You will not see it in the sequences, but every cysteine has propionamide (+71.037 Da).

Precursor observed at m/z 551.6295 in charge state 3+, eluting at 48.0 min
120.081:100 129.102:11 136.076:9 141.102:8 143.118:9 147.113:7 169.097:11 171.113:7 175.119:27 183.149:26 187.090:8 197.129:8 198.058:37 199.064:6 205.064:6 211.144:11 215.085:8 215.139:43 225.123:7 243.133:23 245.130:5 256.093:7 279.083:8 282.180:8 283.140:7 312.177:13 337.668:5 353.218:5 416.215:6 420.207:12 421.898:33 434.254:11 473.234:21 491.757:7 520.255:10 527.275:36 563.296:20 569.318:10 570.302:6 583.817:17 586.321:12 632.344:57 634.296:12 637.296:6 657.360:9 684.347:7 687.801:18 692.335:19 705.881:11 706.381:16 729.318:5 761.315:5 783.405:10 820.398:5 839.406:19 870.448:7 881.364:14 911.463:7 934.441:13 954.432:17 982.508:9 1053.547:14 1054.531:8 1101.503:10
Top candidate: ELFPIAAQVDKEHR
Confidence: confident, 99%
Mods: none
Chemical formula: C74H117N21O22
Share of listed intensity explained: 54%
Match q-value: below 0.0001
From protein: Short-chain specific acyl-CoA dehydrogenase, mitochondrial (ACADS, Q3ZBF6)
Measured neutral mass: 1651.867 Da
Order not fixed by the main ion series: E1-L2, K11-E12
Peak labels: 120.081 [imm(F)], 175.119 [y1], 183.149 [internal PI-CO], 211.144 [internal PI], 215.139 [a2], 225.123 [b2-H2O], 243.133 [b2], 245.130 [internal FP], 282.180 [internal PIA], 312.177 [y2], 353.218 [internal PIAA], 421.898 [y11+++], 491.757 [y8++], 527.275 [y9++], 569.318 [y4], 583.817 [y10++], 632.344 [y11++], 684.347 [y5], 705.881 [y12++], 706.381 [y12++ iso1], 783.405 [y6], 911.463 [y7], 982.508 [y8], 1053.547 [y9]
Probably co-isolated: MM[Oxidation]GSEFDFEEMKR [z=3] - 279.083 [b2], 434.254 [y3], 563.296 [y4], 692.335 [y5], 839.406 [y6], 954.432 [y7], 1101.503 [y8]

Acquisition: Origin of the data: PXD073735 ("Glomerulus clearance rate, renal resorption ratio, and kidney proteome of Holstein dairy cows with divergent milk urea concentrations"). Taxonomy: Bos taurus. The sample: strain: German Holstein; material: kidney cortex and medulla; medium: total mixed ration, 15% crude protein. The digesting enzyme was trypsin. Source instrument: Q Exactive HF.